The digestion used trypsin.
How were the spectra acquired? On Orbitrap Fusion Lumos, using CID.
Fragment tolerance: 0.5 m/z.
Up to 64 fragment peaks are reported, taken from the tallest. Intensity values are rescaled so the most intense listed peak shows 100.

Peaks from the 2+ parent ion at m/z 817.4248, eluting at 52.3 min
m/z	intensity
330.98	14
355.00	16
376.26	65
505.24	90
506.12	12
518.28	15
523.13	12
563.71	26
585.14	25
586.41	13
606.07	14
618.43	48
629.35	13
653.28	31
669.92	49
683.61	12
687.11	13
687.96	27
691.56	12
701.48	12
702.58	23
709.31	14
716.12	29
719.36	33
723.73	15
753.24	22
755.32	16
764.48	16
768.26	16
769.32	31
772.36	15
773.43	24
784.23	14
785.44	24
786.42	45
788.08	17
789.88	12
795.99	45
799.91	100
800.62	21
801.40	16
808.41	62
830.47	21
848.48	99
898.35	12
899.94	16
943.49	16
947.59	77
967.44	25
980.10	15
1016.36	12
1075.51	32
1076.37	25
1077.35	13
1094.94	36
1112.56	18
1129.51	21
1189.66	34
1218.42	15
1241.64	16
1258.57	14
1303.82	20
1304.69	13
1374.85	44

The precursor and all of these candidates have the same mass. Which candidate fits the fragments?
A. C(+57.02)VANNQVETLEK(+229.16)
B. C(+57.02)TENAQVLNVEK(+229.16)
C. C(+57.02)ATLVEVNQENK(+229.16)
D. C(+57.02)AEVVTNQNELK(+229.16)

Answer: A, C(+57.02)VANNQVETLEK(+229.16). How many b and y ions does each candidate match? 17 for A, 5 for B, 4 for C and 6 for D.

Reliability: 99%
Matched peaks: y1 376.26, y2 505.24, y2 iso1 506.12, y3 618.43, y10^2 687.96, y4-H2O 701.48, y4 719.36, b7-H2O 768.26, b7-NH3 769.32, b7 786.42, p-H2O^2 808.41, y5-H2O 830.47, y5 848.48, b8-NH3 898.35, y6 947.59, b9 1016.36, y7 1075.51, y7 iso1 1076.37, b10-NH3 1112.56, b10 1129.51, y8 1189.66, b11-NH3 1241.64, b11 1258.57, y9 1303.82, y9 iso1 1304.69, y10 1374.85